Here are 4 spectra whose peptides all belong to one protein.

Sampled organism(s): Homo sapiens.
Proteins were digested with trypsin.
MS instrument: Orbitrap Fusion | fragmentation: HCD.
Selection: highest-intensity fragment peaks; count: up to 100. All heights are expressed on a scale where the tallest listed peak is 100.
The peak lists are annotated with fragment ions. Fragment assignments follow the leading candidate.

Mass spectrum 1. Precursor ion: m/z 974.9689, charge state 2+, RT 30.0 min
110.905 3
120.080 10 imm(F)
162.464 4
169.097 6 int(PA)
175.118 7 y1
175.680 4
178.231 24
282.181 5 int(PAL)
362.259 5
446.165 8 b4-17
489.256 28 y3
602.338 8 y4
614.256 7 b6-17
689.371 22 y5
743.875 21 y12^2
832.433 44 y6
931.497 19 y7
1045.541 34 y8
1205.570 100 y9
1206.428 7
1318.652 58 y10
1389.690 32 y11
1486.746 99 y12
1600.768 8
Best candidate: FSNNPALC[Carbamidomethyl]NVE[Methyl]SIQWR [0.90]

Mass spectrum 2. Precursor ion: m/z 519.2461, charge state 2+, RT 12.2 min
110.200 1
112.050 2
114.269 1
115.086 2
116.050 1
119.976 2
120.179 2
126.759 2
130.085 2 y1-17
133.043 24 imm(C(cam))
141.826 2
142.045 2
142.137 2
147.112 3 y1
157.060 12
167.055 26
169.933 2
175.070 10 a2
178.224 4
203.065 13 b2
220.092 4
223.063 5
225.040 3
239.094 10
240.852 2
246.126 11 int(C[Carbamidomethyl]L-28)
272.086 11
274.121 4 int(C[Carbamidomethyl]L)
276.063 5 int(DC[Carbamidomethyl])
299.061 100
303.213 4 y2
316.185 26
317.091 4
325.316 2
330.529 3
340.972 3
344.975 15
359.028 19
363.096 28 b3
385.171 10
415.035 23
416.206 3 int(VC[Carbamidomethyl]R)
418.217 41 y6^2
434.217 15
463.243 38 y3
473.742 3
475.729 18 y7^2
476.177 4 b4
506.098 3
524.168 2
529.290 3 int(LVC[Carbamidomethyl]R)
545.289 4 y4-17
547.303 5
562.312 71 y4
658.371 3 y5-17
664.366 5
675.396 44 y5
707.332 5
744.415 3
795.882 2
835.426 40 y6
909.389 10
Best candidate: SDC[Carbamidomethyl]LVC[Carbamidomethyl]RK [0.99]

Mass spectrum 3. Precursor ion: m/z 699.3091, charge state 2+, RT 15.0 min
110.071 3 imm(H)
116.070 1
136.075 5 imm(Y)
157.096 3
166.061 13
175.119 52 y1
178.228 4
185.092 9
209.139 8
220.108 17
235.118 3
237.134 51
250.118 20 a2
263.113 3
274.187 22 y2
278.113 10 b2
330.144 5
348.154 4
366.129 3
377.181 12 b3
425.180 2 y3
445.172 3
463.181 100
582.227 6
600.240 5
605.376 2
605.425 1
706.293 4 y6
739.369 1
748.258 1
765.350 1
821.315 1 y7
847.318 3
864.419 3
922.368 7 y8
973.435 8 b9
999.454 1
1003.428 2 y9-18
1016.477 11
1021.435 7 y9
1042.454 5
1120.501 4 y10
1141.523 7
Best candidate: NYVVTDHGSC[Trioxidation]VR [0.90]

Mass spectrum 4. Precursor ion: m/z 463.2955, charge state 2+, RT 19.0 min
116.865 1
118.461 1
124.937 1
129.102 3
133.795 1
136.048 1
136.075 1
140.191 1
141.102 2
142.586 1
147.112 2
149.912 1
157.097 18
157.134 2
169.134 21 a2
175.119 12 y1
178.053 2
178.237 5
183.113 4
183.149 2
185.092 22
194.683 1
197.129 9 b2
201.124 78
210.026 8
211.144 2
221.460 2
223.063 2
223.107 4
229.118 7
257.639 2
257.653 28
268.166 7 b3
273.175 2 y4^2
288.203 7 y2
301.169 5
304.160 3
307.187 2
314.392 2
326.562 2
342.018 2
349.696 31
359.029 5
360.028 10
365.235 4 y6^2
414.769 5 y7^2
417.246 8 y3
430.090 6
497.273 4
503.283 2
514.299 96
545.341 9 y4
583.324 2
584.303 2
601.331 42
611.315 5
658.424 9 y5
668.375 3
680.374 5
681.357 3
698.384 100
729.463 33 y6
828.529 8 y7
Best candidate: PVAIKELR [0.99]

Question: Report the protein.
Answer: Epidermal growth factor receptor (EGFR, P00533).

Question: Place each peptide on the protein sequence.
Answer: FSNNPALCNVESIQWR (150-165), SDCLVCRK (246-253), NYVVTDHGSCVR (298-309), PVAIKELR (741-748).

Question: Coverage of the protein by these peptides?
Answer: The protein has 1210 residues and they cover 44 of them (4%).